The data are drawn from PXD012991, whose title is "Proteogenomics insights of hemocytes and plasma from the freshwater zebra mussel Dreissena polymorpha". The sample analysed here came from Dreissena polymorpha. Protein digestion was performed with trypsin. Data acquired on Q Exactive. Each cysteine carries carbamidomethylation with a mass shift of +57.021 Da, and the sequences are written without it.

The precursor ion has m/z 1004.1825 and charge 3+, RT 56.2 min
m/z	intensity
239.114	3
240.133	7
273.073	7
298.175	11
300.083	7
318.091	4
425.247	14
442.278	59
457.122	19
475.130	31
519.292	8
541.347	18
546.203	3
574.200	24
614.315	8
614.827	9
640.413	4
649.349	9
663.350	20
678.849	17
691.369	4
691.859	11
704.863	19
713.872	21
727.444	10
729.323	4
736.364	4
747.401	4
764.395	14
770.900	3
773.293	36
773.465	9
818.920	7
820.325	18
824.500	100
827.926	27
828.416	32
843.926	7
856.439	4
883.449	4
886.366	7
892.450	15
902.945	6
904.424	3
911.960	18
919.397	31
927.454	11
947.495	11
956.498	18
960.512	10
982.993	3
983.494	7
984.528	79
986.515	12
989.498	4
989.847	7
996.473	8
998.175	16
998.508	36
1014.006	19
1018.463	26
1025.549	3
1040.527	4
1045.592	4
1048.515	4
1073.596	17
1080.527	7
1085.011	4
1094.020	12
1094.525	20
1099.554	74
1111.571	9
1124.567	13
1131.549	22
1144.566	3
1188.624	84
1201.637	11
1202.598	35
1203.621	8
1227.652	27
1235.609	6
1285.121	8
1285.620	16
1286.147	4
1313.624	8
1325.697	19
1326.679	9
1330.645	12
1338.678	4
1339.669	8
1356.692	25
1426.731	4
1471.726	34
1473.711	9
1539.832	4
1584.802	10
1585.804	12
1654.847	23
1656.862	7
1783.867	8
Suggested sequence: TTLEYRPVIDHTLDEKDCPSVVPAVR (confidence 99%)
Chemical formula: C131H212N36O43S
Calculated mass: 3009.5230 Da
Error: +0.9 ppm
Share of listed intensity explained: 64%
From protein: succinate dehydrogenase (DPMN_021450, A0A9D4NM66)
Protein positions: 229-254
Measured neutral mass: 3009.526 Da
Fragment assignments: y4+ at 442.28; y5+ at 541.35; y6+ at 640.41; y7+ at 727.44; y8+ at 824.50; y9+ at 984.53; y10+ at 1099.55; y11+ at 1227.65; y12+ at 1356.69; y12++ at 678.85; y13+ at 1471.73; y13++ at 736.36; y14+ at 1584.80; y16++ at 911.96; b6+ at 764.40; b8+ at 960.51; b9+ at 1073.60; b10+ at 1188.62; b11+ at 1325.70; b11++ at 663.35; b12+ at 1426.73; b12++ at 713.87; b13+ at 1539.83; b14+ at 1654.85; b14++ at 827.93; b15+ at 1783.87; b15++ at 892.45; b16++ at 956.50; b17++ at 1014.01; b18++ at 1094.02; b21++ at 1235.61; b22++ at 1285.12; y4-NH3+ at 425.25; y12-H2O+ at 1338.68; y12-NH3+ at 1339.67; y16-H2O++ at 902.95; b3-H2O+ at 298.18; b12-H2O++ at 704.86; b14-H2O++ at 818.92; b15-H2O++ at 883.45; b16-H2O++ at 947.50; b18-H2O++ at 1085.01; parent-H2O+++ at 998.18; parent-NH3+++ at 998.51; int(HT) at 239.11; b18++ iso1 at 1094.53; b22++ iso1 at 1285.62; y14+ iso1 at 1585.80